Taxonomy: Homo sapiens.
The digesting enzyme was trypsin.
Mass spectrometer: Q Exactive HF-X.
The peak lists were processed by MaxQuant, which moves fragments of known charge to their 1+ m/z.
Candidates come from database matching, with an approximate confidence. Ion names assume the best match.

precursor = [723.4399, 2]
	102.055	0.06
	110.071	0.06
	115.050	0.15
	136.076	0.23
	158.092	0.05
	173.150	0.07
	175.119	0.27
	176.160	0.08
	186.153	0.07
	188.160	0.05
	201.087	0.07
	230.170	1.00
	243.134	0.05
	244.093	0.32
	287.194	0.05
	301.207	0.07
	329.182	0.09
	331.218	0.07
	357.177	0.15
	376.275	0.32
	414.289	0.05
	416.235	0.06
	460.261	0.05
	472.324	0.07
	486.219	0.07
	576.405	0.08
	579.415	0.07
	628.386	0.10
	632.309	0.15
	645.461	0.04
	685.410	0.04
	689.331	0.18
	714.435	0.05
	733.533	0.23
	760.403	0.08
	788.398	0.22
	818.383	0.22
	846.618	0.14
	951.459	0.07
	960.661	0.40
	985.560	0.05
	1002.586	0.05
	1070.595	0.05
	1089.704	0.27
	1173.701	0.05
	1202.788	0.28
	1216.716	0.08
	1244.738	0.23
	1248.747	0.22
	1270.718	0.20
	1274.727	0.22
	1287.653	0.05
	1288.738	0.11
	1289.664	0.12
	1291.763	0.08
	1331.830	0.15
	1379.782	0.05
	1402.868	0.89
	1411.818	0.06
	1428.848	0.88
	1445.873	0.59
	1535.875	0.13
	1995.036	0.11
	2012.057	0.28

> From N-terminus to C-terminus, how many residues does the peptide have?
A total of 8 residues.

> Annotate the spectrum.
230.170	whole tag
1445.873	precursor
960.661	y4
376.275	y1
244.093	b2
1202.788	y6
1089.704	y5
357.177	b3
1331.830	y7
329.182	a3
486.219	b4
472.324	y4-17(2+)
102.055	E immonium
714.435	precursor-18(2+)
1070.595	b7

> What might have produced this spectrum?
NELEK(tmt)QVK(tmt) (98%)